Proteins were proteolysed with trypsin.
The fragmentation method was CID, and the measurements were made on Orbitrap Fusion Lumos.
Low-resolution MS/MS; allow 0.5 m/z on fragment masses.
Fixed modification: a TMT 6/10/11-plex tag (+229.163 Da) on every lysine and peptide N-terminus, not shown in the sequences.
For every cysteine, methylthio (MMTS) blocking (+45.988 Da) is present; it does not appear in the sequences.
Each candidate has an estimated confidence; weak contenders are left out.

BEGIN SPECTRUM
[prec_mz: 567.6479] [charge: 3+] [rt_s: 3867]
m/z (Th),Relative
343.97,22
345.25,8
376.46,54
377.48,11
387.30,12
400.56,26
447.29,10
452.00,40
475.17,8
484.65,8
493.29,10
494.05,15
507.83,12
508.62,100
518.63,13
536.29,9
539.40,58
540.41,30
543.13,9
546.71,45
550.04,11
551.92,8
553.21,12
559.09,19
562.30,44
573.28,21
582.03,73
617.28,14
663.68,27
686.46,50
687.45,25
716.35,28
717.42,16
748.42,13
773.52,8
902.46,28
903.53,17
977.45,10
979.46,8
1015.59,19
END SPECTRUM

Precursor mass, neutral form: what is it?
That works out to 1699.922 Da: (m/z − 1.00728) × 3.

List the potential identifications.
GSGSVVGELM[+15.9949]YK (prob. 0.99)

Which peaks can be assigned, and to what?
y1 +K (376.46), y2 +Y (539.40), y3 +M[+15.9949] (686.46), y3(2+) (343.97), y4(2+) +L (400.56), y6(2+) +GE (493.29), y7(2+) +V (543.13), b5 (617.28), b6 +V (716.35), b7 +G (773.52), b7(2+) (387.30), b8 +E (902.46), b8(2+) (452.00), b9 +L (1015.59), b9(2+) (508.62), b10(2+) +M[+15.9949] (582.03), b11(2+) +Y (663.68), y1 M+1 (377.48), y3 M+1 (687.45), b6 M+1 (717.42), b8 M+1 (903.53)

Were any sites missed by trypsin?
Count: 0.

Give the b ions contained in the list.
b5, b6, b7, b8, b9, b10 and b11.

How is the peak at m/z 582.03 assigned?
mz=582.03; ion=b10(2+); description=the first 10 residues (GSGSVVGELM), charge 2+

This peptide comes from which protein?
Electrogenic aspartate/glutamate antiporter SLC25A12, mitochondrial (SLC25A12, O75746), residues 359 to 370.